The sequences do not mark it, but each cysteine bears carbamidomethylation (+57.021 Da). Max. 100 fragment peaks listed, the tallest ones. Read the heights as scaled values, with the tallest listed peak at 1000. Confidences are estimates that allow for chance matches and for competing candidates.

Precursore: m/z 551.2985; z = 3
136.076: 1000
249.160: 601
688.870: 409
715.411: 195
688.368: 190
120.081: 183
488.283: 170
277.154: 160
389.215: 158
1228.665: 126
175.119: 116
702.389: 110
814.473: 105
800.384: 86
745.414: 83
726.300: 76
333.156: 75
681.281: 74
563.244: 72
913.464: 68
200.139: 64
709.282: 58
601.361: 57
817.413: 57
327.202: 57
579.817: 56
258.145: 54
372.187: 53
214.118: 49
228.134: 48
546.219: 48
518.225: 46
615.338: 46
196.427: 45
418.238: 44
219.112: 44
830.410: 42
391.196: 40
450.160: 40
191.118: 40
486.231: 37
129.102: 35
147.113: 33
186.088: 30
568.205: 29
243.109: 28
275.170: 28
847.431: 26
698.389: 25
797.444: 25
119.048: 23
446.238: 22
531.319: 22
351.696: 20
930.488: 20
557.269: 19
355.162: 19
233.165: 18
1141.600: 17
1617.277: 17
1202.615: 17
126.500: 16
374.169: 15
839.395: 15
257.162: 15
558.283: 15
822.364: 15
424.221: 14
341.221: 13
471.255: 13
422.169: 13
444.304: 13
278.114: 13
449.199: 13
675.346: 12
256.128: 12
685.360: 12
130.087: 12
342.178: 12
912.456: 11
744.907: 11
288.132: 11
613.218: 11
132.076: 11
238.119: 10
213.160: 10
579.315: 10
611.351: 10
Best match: YLFANLIDEEIRR, firm, 99%
Formula: C75H118N20O22 | Monoisotopic mass: 1650.8730 Da | Precursor mass error: +0.4 ppm | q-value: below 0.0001 | Source protein: Uncharacterized protein (SMACR_02324, A0A8S8ZXC0) | Residues: 559-571 | Neutral mass: 1650.874 Da | Order not fixed by the main ion series: N5-L6, I11-R12
Peak assignments:
120.081 F immonium
136.076 Y immonium
175.119 y1
186.088 internal AN
191.118 internal FA-CO
200.139 internal NL-CO
219.112 internal FA
228.134 internal NL
249.160 a2
277.154 b2
333.156 internal FAN
351.696 y5 2+
424.221 b3
444.304 y3
446.238 internal LFAN
579.315 y9 2+
685.360 y5-NH3
688.368 y11 2+
702.389 y5
744.907 y12 2+
800.384 y6-NH3
817.413 y6
913.464 y7-NH3
930.488 y7
1228.665 y10

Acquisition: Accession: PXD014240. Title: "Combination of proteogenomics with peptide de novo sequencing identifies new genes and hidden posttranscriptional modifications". The sample was obtained from Sordaria macrospora. Conditions of this sample: strain: R19027 (wild type); genotype: wild type; genome: PRJNA391581; material: mycelium; time: 7 days; medium: BMM liquid medium; method: trypsin digestion, pH 8. The digest was prepared with trypsin.